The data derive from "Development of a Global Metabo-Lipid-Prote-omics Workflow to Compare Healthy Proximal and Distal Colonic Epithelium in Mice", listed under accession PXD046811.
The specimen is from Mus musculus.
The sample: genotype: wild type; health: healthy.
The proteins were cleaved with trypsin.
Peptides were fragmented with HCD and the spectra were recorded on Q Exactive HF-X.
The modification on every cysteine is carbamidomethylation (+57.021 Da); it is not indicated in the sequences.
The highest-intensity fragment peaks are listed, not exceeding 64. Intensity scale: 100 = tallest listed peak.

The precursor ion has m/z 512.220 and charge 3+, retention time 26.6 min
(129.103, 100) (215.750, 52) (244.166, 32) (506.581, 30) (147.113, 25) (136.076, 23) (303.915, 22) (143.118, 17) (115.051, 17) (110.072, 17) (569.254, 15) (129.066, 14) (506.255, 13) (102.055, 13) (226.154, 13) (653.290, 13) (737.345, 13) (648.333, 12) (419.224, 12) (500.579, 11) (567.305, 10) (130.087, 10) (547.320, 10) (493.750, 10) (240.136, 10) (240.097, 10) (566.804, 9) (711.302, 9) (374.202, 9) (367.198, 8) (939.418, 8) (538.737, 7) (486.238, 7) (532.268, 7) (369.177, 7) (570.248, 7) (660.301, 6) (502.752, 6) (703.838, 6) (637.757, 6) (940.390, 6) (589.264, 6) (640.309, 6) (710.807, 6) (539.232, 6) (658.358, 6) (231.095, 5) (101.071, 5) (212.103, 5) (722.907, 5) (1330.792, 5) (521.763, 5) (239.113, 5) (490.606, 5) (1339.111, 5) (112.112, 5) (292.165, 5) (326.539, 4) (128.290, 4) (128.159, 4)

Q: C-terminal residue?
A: That is lysine (K).

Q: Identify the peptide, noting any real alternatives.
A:
1. GGDGATHSDPASDGYK: 0.99

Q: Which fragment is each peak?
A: y1-H2O at 129.10, y1 at 147.11, imm(Y) at 136.08, b2 at 115.05, imm(H) at 110.07, y5 at 569.25, y13²⁺ at 653.29, y7 at 737.35, y1-NH3 at 130.09, y14²⁺ 13C at 711.30, y3 at 367.20, y9 at 939.42, y10²⁺ at 538.74, y7²⁺ at 369.18, y11²⁺ at 589.26, y14²⁺ at 710.81, y2-H2O at 292.17

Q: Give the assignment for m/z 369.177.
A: Peak m/z 369.177 -> y7²⁺: the last 7 residues (PASDGYK), charge 2+.

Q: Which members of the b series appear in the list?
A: b2.

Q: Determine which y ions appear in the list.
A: y1, y3, y5, y7, y9, y10, y11, y13 and y14.